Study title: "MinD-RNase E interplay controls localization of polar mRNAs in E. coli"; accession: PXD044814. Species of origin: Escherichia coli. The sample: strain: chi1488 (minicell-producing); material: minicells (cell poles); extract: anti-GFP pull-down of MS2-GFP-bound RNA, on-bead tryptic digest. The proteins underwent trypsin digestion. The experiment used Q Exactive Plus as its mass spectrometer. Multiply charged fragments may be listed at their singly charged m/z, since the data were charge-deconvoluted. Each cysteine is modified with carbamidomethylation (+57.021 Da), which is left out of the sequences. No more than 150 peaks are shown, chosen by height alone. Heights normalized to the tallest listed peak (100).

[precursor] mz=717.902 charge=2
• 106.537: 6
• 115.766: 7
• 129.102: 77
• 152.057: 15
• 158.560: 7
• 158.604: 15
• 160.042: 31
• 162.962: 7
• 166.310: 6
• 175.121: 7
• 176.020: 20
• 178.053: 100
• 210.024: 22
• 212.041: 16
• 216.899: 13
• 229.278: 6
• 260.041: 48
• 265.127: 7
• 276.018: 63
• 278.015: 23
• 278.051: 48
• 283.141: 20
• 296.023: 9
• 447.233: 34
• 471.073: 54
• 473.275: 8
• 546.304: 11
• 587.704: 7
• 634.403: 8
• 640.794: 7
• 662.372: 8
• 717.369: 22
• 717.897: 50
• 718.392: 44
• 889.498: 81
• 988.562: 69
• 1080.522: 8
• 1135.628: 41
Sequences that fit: {"GNKFVGAVSIDSLK": "fairly confident, 90%"}
Modified residues: none | Theoretical neutral mass: 1433.7878 Da | Bond coverage: 4 of 13 | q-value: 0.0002 | Source protein: Glycine betaine/proline betaine transport system ATP-binding protein ProV (proV, P14175) | Stretches of unproven order: G1-K3, G6-V8, S9-K14
Fragment assignments: [(129.102, "y1-18"), (283.141, "b3-17"), (447.233, "b4"), (546.304, "b5"), (662.372, "y6"), (717.897, "precursor^2+"), (718.392, "precursor^2+ isotope"), (889.498, "y9"), (988.562, "y10"), (1135.628, "y11")]